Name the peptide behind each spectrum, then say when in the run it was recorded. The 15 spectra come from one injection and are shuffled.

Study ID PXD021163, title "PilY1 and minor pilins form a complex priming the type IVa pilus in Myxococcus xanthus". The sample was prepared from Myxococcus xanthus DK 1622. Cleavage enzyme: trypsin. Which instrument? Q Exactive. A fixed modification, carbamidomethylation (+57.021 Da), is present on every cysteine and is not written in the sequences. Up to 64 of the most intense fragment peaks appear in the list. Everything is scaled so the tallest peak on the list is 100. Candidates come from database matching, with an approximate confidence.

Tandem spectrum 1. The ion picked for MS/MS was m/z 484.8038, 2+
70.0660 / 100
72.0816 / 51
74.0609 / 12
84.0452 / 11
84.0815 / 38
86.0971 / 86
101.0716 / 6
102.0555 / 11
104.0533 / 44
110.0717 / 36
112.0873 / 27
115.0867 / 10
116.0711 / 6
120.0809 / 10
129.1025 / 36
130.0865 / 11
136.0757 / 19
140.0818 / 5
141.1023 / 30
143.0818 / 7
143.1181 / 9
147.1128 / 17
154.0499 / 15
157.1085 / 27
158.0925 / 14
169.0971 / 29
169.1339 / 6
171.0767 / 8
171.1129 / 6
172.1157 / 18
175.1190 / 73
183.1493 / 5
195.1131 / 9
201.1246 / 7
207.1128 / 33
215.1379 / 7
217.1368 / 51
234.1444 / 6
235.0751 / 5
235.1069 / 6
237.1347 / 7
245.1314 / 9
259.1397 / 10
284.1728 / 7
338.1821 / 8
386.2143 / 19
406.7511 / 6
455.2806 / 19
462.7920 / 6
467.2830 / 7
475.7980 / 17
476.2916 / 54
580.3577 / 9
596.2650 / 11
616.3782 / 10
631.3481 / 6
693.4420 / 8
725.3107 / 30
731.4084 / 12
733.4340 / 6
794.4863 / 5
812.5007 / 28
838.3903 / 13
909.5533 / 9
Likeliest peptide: RPVNILTR [firm, 99%]
Annotated peaks: 175.1190 = y1, 616.3782 = y5, 812.5007 = y7, 406.7511 = y7 2+, 580.3577 = b5, 693.4420 = b6, 794.4863 = b7, 157.1085 = y1-H2O, 158.0925 = y1-NH3, 259.1397 = y2-NH3, 237.1347 = b2-NH3, 475.7980 = prec-H2O 2+, 476.2916 = prec-NH3 2+, 70.0660 = immonium P, 72.0816 = immonium V, 74.0609 = immonium T, 86.0971 = immonium L/I, 112.0873 = immonium R-NH3
Retention time: 23.9 min

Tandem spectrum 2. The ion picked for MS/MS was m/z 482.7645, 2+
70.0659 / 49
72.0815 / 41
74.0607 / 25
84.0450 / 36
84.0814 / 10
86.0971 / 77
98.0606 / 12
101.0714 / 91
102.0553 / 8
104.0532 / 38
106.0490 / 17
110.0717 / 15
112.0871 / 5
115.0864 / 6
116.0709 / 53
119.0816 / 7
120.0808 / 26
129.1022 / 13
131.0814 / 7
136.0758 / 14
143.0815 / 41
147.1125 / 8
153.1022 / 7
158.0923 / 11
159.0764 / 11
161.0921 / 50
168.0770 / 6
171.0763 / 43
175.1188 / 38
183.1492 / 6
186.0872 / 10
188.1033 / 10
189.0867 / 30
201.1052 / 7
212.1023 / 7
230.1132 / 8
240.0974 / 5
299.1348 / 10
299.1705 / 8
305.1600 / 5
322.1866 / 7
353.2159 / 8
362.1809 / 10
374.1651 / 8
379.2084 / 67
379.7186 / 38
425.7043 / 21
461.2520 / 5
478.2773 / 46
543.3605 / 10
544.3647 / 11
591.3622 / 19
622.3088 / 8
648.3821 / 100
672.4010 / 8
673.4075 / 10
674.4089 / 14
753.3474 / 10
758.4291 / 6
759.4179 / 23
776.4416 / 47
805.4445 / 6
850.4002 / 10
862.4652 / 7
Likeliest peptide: STQGLVGFR [firm, 99%]
Annotated peaks: 175.1188 = y1, 322.1866 = y2, 379.2084 = y3, 478.2773 = y4, 591.3622 = y5, 648.3821 = y6, 776.4416 = y7, 189.0867 = b2, 374.1651 = b4, 158.0923 = y1-NH3, 305.1600 = y2-NH3, 362.1809 = y3-NH3, 461.2520 = y4-NH3, 759.4179 = y7-NH3, 171.0763 = b2-H2O, 299.1348 = b3-H2O, 161.0921 = a2, 186.0872 = int. QG, 212.1023 = int. TQ-H2O, 230.1132 = int. TQ, 299.1705 = int. QGL, 72.0815 = immonium V, 74.0607 = immonium T, 84.0450 = immonium Q-NH3, 86.0971 = immonium L/I, 101.0714 = immonium Q, 112.0871 = immonium R-NH3, 120.0808 = immonium F
Retention time: 39.1 min

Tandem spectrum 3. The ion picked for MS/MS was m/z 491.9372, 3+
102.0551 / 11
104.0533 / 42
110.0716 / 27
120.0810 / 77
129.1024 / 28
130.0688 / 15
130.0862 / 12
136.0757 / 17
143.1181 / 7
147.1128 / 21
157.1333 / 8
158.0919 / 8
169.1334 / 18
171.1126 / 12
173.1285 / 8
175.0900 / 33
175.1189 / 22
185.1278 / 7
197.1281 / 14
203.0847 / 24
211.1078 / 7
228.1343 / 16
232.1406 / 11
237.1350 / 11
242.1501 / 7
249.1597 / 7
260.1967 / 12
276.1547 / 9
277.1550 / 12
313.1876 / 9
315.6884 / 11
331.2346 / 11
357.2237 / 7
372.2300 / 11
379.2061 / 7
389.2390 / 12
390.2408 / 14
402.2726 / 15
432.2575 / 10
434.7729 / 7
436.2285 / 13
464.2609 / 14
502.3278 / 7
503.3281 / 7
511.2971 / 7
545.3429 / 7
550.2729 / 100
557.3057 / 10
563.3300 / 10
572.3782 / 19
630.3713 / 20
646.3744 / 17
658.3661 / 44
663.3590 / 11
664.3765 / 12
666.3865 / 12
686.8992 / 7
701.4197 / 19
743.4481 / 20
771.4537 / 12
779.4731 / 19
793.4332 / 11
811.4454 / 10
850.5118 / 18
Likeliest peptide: VQVHVTFLGGGFGR [firm, 99%]
Annotated peaks: 175.1189 = y1, 232.1406 = y2, 379.2061 = y3, 436.2285 = y4, 550.2729 = y6, 663.3590 = y7, 228.1343 = b2, 464.2609 = b4, 563.3300 = b5, 664.3765 = b6, 811.4454 = b7, 158.0919 = y1-NH3, 211.1078 = b2-NH3, 793.4332 = b7-H2O, 110.0716 = immonium H, 120.0810 = immonium F
Retention time: 65.5 min

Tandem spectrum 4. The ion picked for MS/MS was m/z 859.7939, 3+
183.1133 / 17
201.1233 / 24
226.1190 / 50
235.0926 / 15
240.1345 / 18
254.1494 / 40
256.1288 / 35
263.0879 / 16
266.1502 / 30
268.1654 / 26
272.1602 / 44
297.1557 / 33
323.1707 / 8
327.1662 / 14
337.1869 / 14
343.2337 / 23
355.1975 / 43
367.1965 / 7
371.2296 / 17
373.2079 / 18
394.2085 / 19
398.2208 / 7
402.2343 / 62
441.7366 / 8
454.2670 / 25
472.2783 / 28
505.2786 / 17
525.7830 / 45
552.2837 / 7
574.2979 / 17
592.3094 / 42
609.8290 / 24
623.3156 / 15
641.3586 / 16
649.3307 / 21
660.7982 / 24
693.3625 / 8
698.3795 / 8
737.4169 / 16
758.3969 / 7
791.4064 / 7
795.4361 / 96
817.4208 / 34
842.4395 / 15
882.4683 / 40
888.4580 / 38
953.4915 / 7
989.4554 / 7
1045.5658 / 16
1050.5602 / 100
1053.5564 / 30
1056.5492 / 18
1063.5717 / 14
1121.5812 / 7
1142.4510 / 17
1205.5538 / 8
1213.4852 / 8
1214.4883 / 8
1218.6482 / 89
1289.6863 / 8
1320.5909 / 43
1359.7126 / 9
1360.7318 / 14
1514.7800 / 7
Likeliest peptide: VTAVTPPAPAASPQAPAPASPGPAAPSAK [firm, 99%]
Annotated peaks: 402.2343 = y4, 641.3586 = y7, 698.3795 = y8, 795.4361 = y9, 398.2208 = y9 2+, 882.4683 = y10, 441.7366 = y10 2+, 953.4915 = y11, 1050.5602 = y12, 525.7830 = y12 2+, 1121.5812 = y13, 1218.6482 = y14, 609.8290 = y14 2+, 1289.6863 = y15, 1514.7800 = y17, 1053.5564 = y24 2+, 201.1233 = b2, 272.1602 = b3, 371.2296 = b4, 472.2783 = b5, 737.4169 = b8, 1063.5717 = b12, 1359.7126 = b15, 183.1133 = b2-H2O, 254.1494 = b3-H2O, 454.2670 = b5-H2O, 1045.5658 = b12-H2O, 343.2337 = a4, 226.1190 = int. PQ, 240.1345 = int. APA, 256.1288 = int. ASP, 266.1502 = int. PPA, 297.1557 = int. PQA, 323.1707 = int. PGPA, 327.1662 = int. PAAS, 337.1869 = int. PAPA, 367.1965 = int. TPPA, 373.2079 = int. TAVT, 394.2085 = int. PQAP, 505.2786 = int. PPAPAA
Retention time: 47.9 min

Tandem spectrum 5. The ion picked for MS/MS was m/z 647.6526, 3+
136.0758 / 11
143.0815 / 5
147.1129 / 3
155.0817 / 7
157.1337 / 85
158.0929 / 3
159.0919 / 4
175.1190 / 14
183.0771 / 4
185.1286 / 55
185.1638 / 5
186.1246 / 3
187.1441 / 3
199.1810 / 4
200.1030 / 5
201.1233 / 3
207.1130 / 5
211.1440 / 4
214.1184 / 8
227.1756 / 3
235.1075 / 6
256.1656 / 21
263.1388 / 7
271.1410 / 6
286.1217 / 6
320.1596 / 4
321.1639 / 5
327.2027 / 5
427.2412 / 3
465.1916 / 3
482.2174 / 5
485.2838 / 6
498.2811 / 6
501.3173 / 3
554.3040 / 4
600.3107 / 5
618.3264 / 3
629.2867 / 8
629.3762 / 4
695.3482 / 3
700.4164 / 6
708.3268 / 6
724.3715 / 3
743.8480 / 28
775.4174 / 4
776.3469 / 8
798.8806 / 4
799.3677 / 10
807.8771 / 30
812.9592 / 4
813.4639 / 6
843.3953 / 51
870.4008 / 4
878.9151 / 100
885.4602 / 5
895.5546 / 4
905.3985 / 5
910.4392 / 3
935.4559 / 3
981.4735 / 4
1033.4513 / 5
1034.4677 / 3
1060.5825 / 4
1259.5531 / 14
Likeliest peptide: ALAAQARPEQEFFCFR [firm, 99%]
Annotated peaks: 175.1190 = y1, 482.2174 = y3, 629.2867 = y4, 905.3985 = y6, 1033.4513 = y7, 1259.5531 = y9, 708.3268 = y10 2+, 743.8480 = y11 2+, 807.8771 = y12 2+, 843.3953 = y13 2+, 878.9151 = y14 2+, 935.4559 = y15 2+, 185.1286 = b2, 256.1656 = b3, 327.2027 = b4, 158.0929 = y1-NH3, 465.1916 = y3-NH3, 799.3677 = y12-NH3 2+, 870.4008 = y14-NH3 2+, 157.1337 = a2, 143.0815 = int. AA, 200.1030 = int. AQ, 271.1410 = int. AAQ, 427.2412 = int. AQAR
Retention time: 65.2 min

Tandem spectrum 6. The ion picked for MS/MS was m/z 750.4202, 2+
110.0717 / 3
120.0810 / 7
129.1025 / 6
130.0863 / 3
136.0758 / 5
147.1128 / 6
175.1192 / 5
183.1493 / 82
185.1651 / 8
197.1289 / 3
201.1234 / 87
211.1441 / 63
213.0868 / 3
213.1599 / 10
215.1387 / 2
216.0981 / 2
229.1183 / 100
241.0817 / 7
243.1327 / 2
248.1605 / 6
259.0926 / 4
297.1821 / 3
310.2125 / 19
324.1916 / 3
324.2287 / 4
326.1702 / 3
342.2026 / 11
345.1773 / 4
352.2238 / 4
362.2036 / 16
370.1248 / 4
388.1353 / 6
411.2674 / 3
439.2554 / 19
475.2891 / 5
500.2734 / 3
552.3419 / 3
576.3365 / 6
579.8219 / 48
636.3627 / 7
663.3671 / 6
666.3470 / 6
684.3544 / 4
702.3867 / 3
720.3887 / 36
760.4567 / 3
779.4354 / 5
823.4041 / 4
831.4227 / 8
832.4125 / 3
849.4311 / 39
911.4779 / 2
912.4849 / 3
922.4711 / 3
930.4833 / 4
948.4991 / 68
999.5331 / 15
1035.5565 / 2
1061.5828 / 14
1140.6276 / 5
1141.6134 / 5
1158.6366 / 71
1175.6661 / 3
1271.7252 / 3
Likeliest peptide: DILPIVEGSTINTK [firm, 99%]
Annotated peaks: 147.1128 = y1, 248.1605 = y2, 362.2036 = y3, 475.2891 = y4, 576.3365 = y5, 663.3671 = y6, 720.3887 = y7, 849.4311 = y8, 948.4991 = y9, 1061.5828 = y10, 1158.6366 = y11, 579.8219 = y11 2+, 1271.7252 = y12, 636.3627 = y12 2+, 229.1183 = b2, 342.2026 = b3, 439.2554 = b4, 552.3419 = b5, 129.1025 = y1-H2O, 130.0863 = y1-NH3, 345.1773 = y3-NH3, 831.4227 = y8-H2O, 832.4125 = y8-NH3, 930.4833 = y9-H2O, 1140.6276 = y11-H2O, 1141.6134 = y11-NH3, 324.1916 = b3-H2O, 201.1234 = a2, 183.1493 = int. LP-CO, 185.1651 = int. IV-CO, 197.1289 = int. TI-H2O, 211.1441 = int. LP, 213.1599 = int. IV, 215.1387 = int. TI, 216.0981 = int. NT, 310.2125 = int. PIV, 324.2287 = int. ILP
Retention time: 71.6 min

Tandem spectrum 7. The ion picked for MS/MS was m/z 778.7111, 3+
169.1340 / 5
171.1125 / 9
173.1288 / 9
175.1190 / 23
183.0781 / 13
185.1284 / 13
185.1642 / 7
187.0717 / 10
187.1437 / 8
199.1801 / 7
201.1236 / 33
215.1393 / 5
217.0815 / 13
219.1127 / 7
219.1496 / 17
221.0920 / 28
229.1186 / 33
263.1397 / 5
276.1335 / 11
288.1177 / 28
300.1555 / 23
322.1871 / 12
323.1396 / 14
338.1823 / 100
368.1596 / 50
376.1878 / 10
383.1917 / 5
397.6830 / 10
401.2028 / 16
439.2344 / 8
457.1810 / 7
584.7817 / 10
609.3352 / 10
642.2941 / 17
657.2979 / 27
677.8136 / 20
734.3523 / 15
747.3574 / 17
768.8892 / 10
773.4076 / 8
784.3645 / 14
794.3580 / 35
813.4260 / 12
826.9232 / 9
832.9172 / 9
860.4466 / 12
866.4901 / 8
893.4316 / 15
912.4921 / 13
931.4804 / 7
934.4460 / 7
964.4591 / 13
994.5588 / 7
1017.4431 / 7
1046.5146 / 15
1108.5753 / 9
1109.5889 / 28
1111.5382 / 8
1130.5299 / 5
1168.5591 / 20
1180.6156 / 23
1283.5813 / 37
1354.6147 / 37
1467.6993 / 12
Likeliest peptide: YGFVTDALLADGFAVHGFDYR [firm, 99%]
Annotated peaks: 175.1190 = y1, 338.1823 = y2, 657.2979 = y5, 794.3580 = y6, 397.6830 = y6 2+, 893.4316 = y7, 964.4591 = y8, 1111.5382 = y9, 1168.5591 = y10, 584.7817 = y10 2+, 1283.5813 = y11, 642.2941 = y11 2+, 1354.6147 = y12, 677.8136 = y12 2+, 1467.6993 = y13, 734.3523 = y13 2+, 934.4460 = y17 2+, 221.0920 = b2, 368.1596 = b3, 171.1125 = int. AV, 173.1288 = int. VT-CO, 185.1284 = int. AL, 187.0717 = int. DA, 201.1236 = int. VT, 217.0815 = int. TD, 219.1127 = int. FA, 276.1335 = int. GFA, 288.1177 = int. TDA, 300.1555 = int. DAL, 401.2028 = int. TDAL, 457.1810 = int. HGFD
Retention time: 98.8 min

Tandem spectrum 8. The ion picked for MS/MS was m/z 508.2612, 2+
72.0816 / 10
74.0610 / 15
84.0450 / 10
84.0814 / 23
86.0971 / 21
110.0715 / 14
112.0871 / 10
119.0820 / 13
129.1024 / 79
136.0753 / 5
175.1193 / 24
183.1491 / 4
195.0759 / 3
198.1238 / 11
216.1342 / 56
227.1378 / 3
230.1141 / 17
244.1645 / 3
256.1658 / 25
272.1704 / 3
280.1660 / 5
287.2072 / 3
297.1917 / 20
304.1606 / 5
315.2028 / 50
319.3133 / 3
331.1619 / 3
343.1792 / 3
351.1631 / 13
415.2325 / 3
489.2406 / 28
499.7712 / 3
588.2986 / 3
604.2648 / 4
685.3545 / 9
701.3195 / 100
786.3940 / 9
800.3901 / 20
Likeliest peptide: SKVPDANER [firm, 99%]
Annotated peaks: 175.1193 = y1, 304.1606 = y2, 489.2406 = y4, 604.2648 = y5, 701.3195 = y6, 351.1631 = y6 2+, 800.3901 = y7, 216.1342 = b2, 315.2028 = b3, 198.1238 = b2-H2O, 297.1917 = b3-H2O, 287.2072 = a3, 72.0816 = immonium V, 84.0450 = immonium E-H2O, 84.0814 = immonium K-NH3, 112.0871 = immonium R-NH3
Retention time: 6.5 min

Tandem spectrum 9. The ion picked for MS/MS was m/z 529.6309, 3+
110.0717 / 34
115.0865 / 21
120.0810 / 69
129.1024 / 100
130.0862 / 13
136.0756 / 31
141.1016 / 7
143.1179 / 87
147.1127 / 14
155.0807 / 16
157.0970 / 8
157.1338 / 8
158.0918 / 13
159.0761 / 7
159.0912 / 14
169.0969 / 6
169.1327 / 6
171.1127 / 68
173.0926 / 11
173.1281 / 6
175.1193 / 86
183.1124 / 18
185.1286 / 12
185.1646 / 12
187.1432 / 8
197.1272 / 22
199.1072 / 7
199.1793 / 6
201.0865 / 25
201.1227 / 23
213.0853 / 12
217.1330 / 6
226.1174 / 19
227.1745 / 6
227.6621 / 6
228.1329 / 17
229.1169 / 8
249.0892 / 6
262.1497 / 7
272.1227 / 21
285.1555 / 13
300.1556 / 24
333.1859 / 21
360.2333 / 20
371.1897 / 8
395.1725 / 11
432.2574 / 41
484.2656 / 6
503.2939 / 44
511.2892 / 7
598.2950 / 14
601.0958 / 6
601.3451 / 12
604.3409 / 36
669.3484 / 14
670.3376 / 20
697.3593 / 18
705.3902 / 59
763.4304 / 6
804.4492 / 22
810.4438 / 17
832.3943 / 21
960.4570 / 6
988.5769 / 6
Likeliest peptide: AVEVAEALVTTAVASR [firm, 99%]
Annotated peaks: 175.1193 = y1, 262.1497 = y2, 333.1859 = y3, 432.2574 = y4, 503.2939 = y5, 604.3409 = y6, 705.3902 = y7, 804.4492 = y8, 988.5769 = y10, 171.1127 = b2, 300.1556 = b3, 670.3376 = b7, 158.0918 = y1-NH3, 143.1179 = a2, 155.0807 = int. TA-H2O, 157.1338 = int. AL-CO, 159.0761 = int. AS, 173.0926 = int. TA, 173.1281 = int. VT-CO, 183.1124 = int. VT-H2O, 185.1286 = int. AL, 201.0865 = int. AE, 201.1227 = int. VT, 229.1169 = int. VE, 272.1227 = int. AEA, 371.1897 = int. VAEA
Retention time: 76.7 min

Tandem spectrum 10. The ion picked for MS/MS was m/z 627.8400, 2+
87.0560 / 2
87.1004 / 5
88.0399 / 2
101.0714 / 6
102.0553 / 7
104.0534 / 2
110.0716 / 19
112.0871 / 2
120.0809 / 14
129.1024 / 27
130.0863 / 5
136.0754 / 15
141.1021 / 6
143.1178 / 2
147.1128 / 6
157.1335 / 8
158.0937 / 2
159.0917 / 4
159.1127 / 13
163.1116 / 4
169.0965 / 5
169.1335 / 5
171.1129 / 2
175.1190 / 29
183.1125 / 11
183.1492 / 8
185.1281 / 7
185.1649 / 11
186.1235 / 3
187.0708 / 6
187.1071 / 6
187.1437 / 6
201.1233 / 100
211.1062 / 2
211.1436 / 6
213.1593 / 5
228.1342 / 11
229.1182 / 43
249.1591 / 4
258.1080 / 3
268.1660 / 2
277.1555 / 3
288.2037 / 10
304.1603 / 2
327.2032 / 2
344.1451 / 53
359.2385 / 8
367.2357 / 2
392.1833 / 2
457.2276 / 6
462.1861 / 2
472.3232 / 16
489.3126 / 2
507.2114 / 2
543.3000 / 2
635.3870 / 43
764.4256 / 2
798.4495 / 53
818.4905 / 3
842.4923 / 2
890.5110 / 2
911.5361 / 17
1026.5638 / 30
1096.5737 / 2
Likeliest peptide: DLDLYYLALR [firm, 99%]
Annotated peaks: 175.1190 = y1, 288.2037 = y2, 359.2385 = y3, 472.3232 = y4, 635.3870 = y5, 798.4495 = y6, 911.5361 = y7, 1026.5638 = y8, 229.1182 = b2, 344.1451 = b3, 457.2276 = b4, 158.0937 = y1-NH3, 211.1062 = b2-H2O, 88.0399 = a1, 201.1233 = a2, 157.1335 = int. LA-CO, 185.1281 = int. LA, 249.1591 = int. LY-CO, 277.1555 = int. LY, 392.1833 = int. DLY, 112.0871 = immonium R-NH3, 136.0754 = immonium Y
Retention time: 93.6 min

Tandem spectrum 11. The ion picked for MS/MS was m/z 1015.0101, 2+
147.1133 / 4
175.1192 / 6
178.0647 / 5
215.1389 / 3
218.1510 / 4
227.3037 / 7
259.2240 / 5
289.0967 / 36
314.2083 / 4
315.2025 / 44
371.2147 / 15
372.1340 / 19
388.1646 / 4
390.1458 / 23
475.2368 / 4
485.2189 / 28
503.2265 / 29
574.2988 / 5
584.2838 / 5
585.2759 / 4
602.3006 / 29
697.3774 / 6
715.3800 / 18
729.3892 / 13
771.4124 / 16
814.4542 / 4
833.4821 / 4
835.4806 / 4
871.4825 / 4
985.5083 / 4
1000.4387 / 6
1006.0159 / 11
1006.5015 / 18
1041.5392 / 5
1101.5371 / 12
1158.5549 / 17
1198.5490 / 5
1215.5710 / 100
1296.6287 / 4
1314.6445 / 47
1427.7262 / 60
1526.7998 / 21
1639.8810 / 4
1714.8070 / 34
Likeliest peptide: CQTLVLVGGGASDANRDPAK [firm, 99%]
Annotated peaks: 147.1133 = y1, 218.1510 = y2, 315.2025 = y3, 771.4124 = y7, 1101.5371 = y11, 1158.5549 = y12, 1215.5710 = y13, 1314.6445 = y14, 1427.7262 = y15, 1526.7998 = y16, 1639.8810 = y17, 289.0967 = b2, 390.1458 = b3, 503.2265 = b4, 602.3006 = b5, 715.3800 = b6, 814.4542 = b7, 871.4825 = b8, 985.5083 = b10, 1714.8070 = b17, 1198.5490 = y13-NH3, 1296.6287 = y14-H2O, 372.1340 = b3-H2O, 485.2189 = b4-H2O, 584.2838 = b5-H2O, 585.2759 = b5-NH3, 697.3774 = b6-H2O, 475.2368 = a4, 1006.0159 = prec-H2O 2+, 1006.5015 = prec-NH3 2+, 215.1389 = int. TL, 314.2083 = int. TLV
Retention time: 40.6 min

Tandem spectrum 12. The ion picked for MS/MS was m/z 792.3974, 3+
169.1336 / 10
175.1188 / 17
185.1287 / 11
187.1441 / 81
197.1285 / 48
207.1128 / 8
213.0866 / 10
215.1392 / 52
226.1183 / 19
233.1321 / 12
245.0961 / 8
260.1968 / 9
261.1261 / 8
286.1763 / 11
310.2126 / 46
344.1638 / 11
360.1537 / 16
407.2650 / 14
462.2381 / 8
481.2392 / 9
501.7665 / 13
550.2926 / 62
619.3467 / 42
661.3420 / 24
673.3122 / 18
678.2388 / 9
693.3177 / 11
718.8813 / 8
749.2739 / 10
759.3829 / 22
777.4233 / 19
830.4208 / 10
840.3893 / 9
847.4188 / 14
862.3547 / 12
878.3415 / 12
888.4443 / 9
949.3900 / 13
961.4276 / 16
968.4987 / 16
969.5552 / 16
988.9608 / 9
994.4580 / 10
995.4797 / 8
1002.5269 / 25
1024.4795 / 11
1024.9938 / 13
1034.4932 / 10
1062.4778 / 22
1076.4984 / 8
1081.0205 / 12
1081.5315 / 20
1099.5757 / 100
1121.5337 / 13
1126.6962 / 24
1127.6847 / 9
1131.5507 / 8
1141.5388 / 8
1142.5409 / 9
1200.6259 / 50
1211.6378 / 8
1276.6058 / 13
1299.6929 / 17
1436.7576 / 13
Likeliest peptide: ITLAYDMMHVTPPQSAPDFIK [firm, 99%]
Annotated peaks: 260.1968 = y2, 407.2650 = y3, 619.3467 = y5, 1002.5269 = y9, 501.7665 = y9 2+, 1099.5757 = y10, 550.2926 = y10 2+, 1200.6259 = y11, 1299.6929 = y12, 1436.7576 = y13, 718.8813 = y13 2+, 988.9608 = y17 2+, 1024.4795 = y18 2+, 1081.0205 = y19 2+, 1131.5507 = y20 2+, 215.1392 = b2, 1076.4984 = b9, 1276.6058 = b11, 888.4443 = y8-NH3, 197.1285 = b2-H2O, 310.2126 = b3-H2O, 187.1441 = a2, 185.1287 = int. LA, 213.0866 = int. PD, 226.1183 = int. PQ, 286.1763 = int. TLA, 360.1537 = int. PDF, 481.2392 = int. PPQSA, 1081.5315 = y19 2+ iso1
Retention time: 86.3 min

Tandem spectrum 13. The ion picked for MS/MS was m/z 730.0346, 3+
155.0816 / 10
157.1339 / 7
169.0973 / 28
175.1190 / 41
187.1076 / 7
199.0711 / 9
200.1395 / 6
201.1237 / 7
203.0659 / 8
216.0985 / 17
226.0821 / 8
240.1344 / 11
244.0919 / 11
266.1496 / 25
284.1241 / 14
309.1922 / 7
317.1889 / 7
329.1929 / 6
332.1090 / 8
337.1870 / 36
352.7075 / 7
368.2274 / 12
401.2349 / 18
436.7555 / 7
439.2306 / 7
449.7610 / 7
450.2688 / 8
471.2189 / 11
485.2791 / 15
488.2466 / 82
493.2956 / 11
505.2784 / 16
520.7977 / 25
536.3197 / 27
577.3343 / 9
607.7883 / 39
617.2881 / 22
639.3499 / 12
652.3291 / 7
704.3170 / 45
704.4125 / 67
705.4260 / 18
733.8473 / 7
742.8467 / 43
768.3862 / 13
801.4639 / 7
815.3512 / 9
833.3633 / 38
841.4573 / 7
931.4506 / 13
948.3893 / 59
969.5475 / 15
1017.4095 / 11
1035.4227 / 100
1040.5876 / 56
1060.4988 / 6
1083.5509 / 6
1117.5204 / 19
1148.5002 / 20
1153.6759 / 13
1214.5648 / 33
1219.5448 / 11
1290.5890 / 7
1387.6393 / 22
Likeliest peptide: KAPAPAPAPPAALSDESEPTDR [firm, 99%]
Annotated peaks: 175.1190 = y1, 488.2466 = y4, 617.2881 = y5, 704.3170 = y6, 833.3633 = y7, 948.3893 = y8, 1035.4227 = y9, 1148.5002 = y10, 1219.5448 = y11, 1290.5890 = y12, 1387.6393 = y13, 742.8467 = y14 2+, 200.1395 = b2, 368.2274 = b4, 536.3197 = b6, 317.1889 = b7 2+, 704.4125 = b8, 352.7075 = b8 2+, 801.4639 = b9, 401.2349 = b9 2+, 449.7610 = b10 2+, 969.5475 = b11, 485.2791 = b11 2+, 1040.5876 = b12, 520.7977 = b12 2+, 1153.6759 = b13, 577.3343 = b13 2+, 471.2189 = y4-NH3, 815.3512 = y7-H2O, 1017.4095 = y9-H2O, 733.8473 = y14-H2O 2+, 169.0973 = int. AP, 201.1237 = int. LS, 203.0659 = int. SD, 240.1344 = int. APA, 266.1496 = int. PAP, 332.1090 = int. SDE, 337.1870 = int. APAP, 450.2688 = int. PPAAL, 505.2784 = int. PAPAPA
Retention time: 37.5 min

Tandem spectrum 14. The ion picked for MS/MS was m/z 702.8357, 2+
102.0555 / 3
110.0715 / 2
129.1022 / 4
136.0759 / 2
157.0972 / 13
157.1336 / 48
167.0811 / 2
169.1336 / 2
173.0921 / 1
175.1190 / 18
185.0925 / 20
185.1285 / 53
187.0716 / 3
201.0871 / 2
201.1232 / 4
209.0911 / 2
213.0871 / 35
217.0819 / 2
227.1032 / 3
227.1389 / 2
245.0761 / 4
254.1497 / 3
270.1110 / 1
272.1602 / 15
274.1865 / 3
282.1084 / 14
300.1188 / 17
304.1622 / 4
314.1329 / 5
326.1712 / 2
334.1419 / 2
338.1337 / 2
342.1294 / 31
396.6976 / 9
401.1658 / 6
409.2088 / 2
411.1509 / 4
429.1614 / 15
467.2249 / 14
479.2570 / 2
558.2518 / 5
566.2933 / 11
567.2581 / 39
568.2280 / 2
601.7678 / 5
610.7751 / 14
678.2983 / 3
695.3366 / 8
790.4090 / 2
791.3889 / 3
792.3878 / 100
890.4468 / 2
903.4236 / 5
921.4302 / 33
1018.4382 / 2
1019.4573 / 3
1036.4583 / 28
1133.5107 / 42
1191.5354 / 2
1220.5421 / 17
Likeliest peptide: ALSPDEPEVYER [firm, 99%]
Annotated peaks: 175.1190 = y1, 304.1622 = y2, 467.2249 = y3, 566.2933 = y4, 695.3366 = y5, 792.3878 = y6, 396.6976 = y6 2+, 921.4302 = y7, 1036.4583 = y8, 1133.5107 = y9, 567.2581 = y9 2+, 1220.5421 = y10, 610.7751 = y10 2+, 185.1285 = b2, 272.1602 = b3, 903.4236 = y7-H2O, 1018.4382 = y8-H2O, 558.2518 = y9-H2O 2+, 601.7678 = y10-H2O 2+, 254.1497 = b3-H2O, 157.1336 = a2, 157.0972 = int. SP-CO, 167.0811 = int. SP-H2O, 185.0925 = int. SP, 201.1232 = int. LS, 209.0911 = int. EP-H2O, 213.0871 = int. PD, 217.0819 = int. DE-CO, 227.1032 = int. EP, 245.0761 = int. DE, 282.1084 = int. SPD-H2O, 300.1188 = int. SPD, 326.1712 = int. PEV, 342.1294 = int. PDE, 429.1614 = int. SPDE, 568.2280 = int. PDEPE, 102.0555 = immonium E, 136.0759 = immonium Y
Retention time: 37.3 min

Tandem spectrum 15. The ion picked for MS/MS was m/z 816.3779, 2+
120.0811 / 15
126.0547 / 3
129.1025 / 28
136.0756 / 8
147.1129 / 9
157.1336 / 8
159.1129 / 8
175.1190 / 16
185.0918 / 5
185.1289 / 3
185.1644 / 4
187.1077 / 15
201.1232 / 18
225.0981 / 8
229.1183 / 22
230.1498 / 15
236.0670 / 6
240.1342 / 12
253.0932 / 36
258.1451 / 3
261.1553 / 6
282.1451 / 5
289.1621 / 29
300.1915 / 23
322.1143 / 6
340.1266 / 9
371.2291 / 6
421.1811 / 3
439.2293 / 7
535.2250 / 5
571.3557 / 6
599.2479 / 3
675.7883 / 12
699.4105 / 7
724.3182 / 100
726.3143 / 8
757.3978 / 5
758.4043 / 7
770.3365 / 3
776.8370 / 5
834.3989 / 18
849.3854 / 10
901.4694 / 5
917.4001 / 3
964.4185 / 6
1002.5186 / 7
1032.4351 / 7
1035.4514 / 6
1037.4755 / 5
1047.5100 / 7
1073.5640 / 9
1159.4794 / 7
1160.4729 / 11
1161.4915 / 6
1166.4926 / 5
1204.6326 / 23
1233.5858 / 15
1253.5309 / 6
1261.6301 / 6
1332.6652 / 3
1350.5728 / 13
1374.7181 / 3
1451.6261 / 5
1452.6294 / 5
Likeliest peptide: ALPPSMADSNLMDNR [firm, 99%]
Annotated peaks: 175.1190 = y1, 289.1621 = y2, 535.2250 = y4, 849.3854 = y7, 964.4185 = y8, 1035.4514 = y9, 1166.4926 = y10, 1253.5309 = y11, 1350.5728 = y12, 675.7883 = y12 2+, 724.3182 = y13 2+, 185.1289 = b2, 157.1336 = a2, 282.1451 = int. PPS, 599.2479 = int. PPSMAD
Retention time: 52.6 min